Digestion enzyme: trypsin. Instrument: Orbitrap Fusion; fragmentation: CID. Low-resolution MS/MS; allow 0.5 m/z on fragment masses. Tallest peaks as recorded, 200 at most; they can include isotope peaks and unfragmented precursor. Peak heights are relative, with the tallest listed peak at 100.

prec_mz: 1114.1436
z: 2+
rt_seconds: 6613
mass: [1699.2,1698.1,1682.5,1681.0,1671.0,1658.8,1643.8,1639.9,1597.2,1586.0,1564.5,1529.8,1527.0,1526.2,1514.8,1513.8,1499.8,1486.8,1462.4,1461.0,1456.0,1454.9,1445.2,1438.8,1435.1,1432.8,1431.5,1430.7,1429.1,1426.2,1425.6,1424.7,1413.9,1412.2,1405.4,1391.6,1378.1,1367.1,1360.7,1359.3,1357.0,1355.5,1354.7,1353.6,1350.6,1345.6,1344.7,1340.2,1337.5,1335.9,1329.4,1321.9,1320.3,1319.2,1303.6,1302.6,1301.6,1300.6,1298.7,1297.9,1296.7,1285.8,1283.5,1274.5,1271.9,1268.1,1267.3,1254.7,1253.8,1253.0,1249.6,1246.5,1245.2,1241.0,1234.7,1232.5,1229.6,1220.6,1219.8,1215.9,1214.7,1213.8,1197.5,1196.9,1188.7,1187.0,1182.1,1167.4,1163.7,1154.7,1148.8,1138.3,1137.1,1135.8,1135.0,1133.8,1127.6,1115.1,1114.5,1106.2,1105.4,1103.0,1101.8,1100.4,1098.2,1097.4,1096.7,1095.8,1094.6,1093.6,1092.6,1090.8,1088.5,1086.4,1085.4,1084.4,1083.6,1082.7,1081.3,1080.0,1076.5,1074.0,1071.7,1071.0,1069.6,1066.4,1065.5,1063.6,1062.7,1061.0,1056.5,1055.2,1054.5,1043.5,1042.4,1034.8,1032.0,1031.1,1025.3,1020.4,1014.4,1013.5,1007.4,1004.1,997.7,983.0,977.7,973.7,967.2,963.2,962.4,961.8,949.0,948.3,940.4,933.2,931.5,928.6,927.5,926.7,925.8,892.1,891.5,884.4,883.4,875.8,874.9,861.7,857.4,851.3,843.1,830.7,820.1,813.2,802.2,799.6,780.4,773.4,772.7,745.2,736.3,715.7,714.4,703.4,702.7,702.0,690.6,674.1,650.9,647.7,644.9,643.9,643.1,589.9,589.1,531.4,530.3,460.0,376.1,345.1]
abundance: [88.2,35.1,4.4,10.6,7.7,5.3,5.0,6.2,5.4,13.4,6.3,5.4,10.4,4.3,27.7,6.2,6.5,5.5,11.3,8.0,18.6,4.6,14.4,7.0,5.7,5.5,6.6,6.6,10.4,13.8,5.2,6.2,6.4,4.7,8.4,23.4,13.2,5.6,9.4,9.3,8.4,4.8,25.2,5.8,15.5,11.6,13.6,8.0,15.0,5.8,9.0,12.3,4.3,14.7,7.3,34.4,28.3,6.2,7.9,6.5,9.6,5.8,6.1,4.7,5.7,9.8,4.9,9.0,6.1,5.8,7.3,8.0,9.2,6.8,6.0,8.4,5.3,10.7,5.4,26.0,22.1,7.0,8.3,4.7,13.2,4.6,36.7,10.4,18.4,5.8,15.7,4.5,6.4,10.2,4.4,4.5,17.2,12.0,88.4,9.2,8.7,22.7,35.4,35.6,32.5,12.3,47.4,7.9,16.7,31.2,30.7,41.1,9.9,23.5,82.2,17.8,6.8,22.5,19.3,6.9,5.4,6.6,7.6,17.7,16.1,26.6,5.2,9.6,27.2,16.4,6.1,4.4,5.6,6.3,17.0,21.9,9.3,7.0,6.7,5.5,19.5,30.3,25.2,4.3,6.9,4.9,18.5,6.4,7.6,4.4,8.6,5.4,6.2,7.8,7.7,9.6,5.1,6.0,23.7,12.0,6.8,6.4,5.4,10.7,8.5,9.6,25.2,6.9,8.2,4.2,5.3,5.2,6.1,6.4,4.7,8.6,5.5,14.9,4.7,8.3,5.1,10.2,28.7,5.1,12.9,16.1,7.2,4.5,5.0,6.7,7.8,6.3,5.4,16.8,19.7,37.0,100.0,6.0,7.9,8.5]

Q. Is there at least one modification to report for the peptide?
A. Yes, this peptide carries a TMT 6/10/11-plex tag on the N-terminus, acetylation on K8 and a TMT 6/10/11-plex tag on K17.

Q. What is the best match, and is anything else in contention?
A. [TMT6plex]-DIMLATGK[Acetyl]LSPDAIPGK[TMT6plex] (99%)

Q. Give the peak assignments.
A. 345.1 (b(1)); 376.1 (y(1)); 530.3 (y(3)); 531.4 (y(3) 13C); 589.1 (b(3)); 714.4 (y(5)); 773.4 (b(5)); 926.7 (y(7) or b(16)++); 931.5 (b(7)); 1013.5 (y(8)); 1014.4 (y(8) 13C); 1105.4 (prec-H2O++); 1197.5 (b(9)-NH3); 1214.7 (b(9)); 1296.7 (y(10)); 1297.9 (y(10) 13C); 1301.6 (b(10)); 1454.9 (y(12)); 1513.8 (b(12)); 1698.1 (b(14))